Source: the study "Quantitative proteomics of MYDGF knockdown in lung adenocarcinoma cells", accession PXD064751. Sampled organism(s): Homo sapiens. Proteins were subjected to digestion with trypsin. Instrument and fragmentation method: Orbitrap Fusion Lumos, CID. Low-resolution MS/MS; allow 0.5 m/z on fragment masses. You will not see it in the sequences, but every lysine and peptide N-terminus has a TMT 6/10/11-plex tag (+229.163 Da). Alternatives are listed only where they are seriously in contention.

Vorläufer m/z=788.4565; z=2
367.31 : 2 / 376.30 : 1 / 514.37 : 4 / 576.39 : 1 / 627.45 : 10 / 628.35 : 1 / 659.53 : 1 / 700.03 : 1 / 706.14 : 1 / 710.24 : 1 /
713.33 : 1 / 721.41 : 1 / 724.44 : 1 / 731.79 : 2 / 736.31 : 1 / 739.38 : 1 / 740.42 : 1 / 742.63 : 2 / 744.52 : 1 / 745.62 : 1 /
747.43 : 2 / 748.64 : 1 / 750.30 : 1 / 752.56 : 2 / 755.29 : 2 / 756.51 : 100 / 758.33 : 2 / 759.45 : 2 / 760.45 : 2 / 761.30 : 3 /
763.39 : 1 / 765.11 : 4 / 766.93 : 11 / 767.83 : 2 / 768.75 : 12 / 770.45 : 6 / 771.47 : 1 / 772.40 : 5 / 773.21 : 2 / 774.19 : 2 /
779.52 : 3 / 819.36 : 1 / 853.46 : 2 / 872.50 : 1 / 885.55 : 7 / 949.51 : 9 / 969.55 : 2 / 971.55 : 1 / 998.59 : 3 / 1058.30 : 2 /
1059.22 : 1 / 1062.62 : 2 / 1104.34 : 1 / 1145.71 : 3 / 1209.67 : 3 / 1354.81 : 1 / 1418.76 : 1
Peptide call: HFLPEM(ox)LSK - strong, 90%
Modifications: oxidation on M6
Monoisotopic mass: 1574.8896 Da
Precursor mass error: +5.6 ppm
Share of listed intensity explained: 15%
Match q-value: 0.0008
Protein match: Eukaryotic translation initiation factor 4 gamma 2 (EIF4G2, P78344)
Protein's organism: Homo sapiens
Precursor neutral mass: 1574.898 Da
Stretches of unproven order: P4-K9
Peak labels: 949.51 [y6]; 1062.62 [y7 +L]; 1209.67 [y8 +F]; 367.31 [b1 +H]; 514.37 [b2 +F]; 627.45 [b3 +L]; 779.52 [parent-H2O++]; 628.35 [b3 iso1]